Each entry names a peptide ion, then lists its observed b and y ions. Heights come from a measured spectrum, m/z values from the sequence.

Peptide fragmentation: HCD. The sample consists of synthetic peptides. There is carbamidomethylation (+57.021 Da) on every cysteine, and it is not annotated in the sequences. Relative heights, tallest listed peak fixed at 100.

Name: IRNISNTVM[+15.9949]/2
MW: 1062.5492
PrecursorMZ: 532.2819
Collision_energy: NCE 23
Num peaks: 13
166.053 95 y1
265.122 13 y2
270.192 1 b2
366.169 5 y3
400.225 11 b7(2+)
449.759 5 b8(2+)
480.212 2 y4
497.319 8 b4
567.244 3 y5
584.352 6 b5
698.394 9 b6
799.442 28 b7
898.510 100 b8

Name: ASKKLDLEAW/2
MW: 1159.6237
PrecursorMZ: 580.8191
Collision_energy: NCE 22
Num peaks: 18
159.076 4 b2
205.097 86 y1
276.134 65 y2
405.177 5 y3
443.256 10 b8(2+)
478.774 100 b9(2+)
501.785 9 y8(2+)
518.261 6 y4
528.350 7 b5
545.301 5 y9(2+)
633.288 2 y5
643.377 11 b6
746.372 3 y6
756.461 12 b7
874.467 7 y7
885.504 54 b8
956.541 76 b9
1002.562 3 y8

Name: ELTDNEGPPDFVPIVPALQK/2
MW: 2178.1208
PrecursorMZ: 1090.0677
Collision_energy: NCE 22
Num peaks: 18
556.345 100 y5
573.251 5 b5
655.414 19 y6
702.294 10 b6
710.914 26 y13(2+)
759.316 9 b7
860.967 10 y16(2+)
865.551 95 y8
964.619 14 y9
969.004 11 y18(2+)
1215.516 8 b11
1314.585 52 b12
1323.767 6 y12
1420.820 37 y13
1477.841 32 y14
1524.722 11 b14
1623.790 33 b15
1791.880 5 b17

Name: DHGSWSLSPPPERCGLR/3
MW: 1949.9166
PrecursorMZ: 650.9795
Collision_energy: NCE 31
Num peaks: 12
175.119 5 y1
253.093 46 b2
310.115 10 b3
397.147 7 b4
541.282 16 y9(2+)
583.226 1 b5
584.798 10 y10(2+)
641.340 9 y11(2+)
684.856 21 y12(2+)
777.896 18 y13(2+)
821.412 26 y14(2+)
849.923 100 y15(2+)

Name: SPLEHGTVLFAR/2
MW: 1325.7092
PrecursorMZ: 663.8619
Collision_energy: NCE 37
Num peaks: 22
175.119 21 y1
185.092 31 b2
246.156 5 y2
298.176 19 b3
393.224 7 y3
427.219 12 b4
450.756 29 y8(2+)
506.309 8 y4
515.277 4 y9(2+)
564.278 4 b5
571.819 5 y10(2+)
605.377 11 y5
620.346 10 y11(2+)
621.299 2 b6
706.425 18 y6
722.347 2 b7
763.446 100 y7
821.415 4 b8
900.505 75 y8
934.499 2 b9
1029.548 40 y9
1142.632 21 y10

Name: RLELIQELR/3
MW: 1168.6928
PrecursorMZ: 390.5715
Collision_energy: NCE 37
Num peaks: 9
175.119 35 y1
270.192 10 b2
288.203 33 y2
399.235 100 b3
417.246 14 y3
512.319 53 b4
545.304 37 y4
625.403 5 b5
658.388 4 y5

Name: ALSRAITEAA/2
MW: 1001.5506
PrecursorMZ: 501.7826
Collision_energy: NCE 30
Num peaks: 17
161.092 51 y2
185.128 16 b2
272.160 1 b3
290.135 3 y3
306.695 1 b6(2+)
357.219 5 b7(2+)
391.182 2 y4
421.740 11 b8(2+)
428.262 6 b4
457.259 3 b9(2+)
466.264 23 y9(2+)
499.299 8 b5
612.383 34 b6
713.430 26 b7
818.437 19 y8
842.473 100 b8
913.510 15 b9

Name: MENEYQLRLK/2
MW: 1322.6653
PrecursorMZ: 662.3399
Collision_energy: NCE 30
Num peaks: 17
147.113 19 y1
260.197 14 y2
261.090 62 b2
375.133 29 b3
416.298 33 y3
475.277 10 y7(2+)
504.176 29 b4
529.382 38 y4
532.298 71 y8(2+)
596.820 38 y9(2+)
657.441 57 y5
667.239 10 b5
820.504 81 y6
949.547 33 y7
1063.589 100 y8
1177.567 5 b9
1192.632 24 y9

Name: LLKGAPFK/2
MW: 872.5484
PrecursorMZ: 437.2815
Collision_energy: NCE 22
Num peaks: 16
147.113 15 y1
227.175 31 b2
290.694 2 b6(2+)
294.181 2 y2
324.197 66 y6(2+)
355.270 2 b3
380.739 34 y7(2+)
391.234 11 y3
412.292 1 b4
462.271 3 y4
483.329 7 b5
519.293 54 y5
580.382 2 b6
647.388 100 y6
727.450 15 b7
760.472 15 y7